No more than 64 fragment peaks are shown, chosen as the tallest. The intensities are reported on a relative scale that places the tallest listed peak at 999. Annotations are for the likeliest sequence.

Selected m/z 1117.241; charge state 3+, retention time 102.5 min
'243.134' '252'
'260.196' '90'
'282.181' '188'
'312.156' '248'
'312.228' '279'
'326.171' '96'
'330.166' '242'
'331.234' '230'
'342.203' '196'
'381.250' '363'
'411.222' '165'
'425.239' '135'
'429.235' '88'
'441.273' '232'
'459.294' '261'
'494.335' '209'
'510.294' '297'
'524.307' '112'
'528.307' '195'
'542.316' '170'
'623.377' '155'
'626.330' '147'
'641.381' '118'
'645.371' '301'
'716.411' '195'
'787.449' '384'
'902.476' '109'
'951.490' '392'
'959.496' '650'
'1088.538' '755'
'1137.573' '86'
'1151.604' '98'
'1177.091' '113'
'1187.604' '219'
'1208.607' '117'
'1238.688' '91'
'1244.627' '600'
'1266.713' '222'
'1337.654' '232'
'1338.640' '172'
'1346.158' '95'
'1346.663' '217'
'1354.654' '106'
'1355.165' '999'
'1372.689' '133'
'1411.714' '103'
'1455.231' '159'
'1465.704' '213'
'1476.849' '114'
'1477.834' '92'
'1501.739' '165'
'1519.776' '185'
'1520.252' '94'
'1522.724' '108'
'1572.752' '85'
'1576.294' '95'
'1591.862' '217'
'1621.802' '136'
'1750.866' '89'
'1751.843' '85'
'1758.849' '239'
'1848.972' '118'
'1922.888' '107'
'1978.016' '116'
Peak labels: y25++ = 1355.165, y10+ = 1088.538, y9+ = 959.496, y12+ = 1244.627, y7+ = 787.449, y5+ = 645.371, b5-H2O+ = 510.294, b3+ = 312.228, y4+ = 459.294, internal LE = 243.134, internal LES-H2O = 312.156, internal LES = 330.166, y16+ = 1758.849, b4+ = 441.273, y3+ = 331.234, b12+ = 1266.713, y11+ = 1187.604, b15+ = 1591.862, y25-NH3++ = 1346.663, internal VLE = 342.203, b5+ = 528.307, y6+ = 716.411, y28++ = 1519.776, y14+ = 1501.739, y27++ = 1455.231, b6-H2O+ = 623.377, internal PSGDRL = 626.330, y13+ = 1372.689, b17+ = 1848.972, b6+ = 641.381, b18+ = 1978.016, b14+ = 1476.849, y21++ = 1177.091, y8+ = 902.476, y13-H2O+ = 1354.654, y26++ = 1411.714, internal PLD = 326.171, y25-H2O++ = 1346.158, y29++ = 1576.294, y2+ = 260.196, internal VLES = 429.235, y15+ = 1572.752
Possible peptides: {"VVLESLPSGDRLPLDWAEQGVEGDAAWQALK": "99%"}
Calculated mass: 3348.6990 Da
Intensity explained: 74%
Cleavages seen: 23 of 30
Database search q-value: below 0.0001
Species: Myxococcus xanthus
Measured neutral mass: 3348.701 Da
Order taken from the database: P7-D10, R11-L12, P13-L14, L30-K31

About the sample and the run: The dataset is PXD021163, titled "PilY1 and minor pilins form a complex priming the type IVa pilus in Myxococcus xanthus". The sample under study is from Myxococcus xanthus DK 1622. Digestion: trypsin. Data were collected on Q Exactive.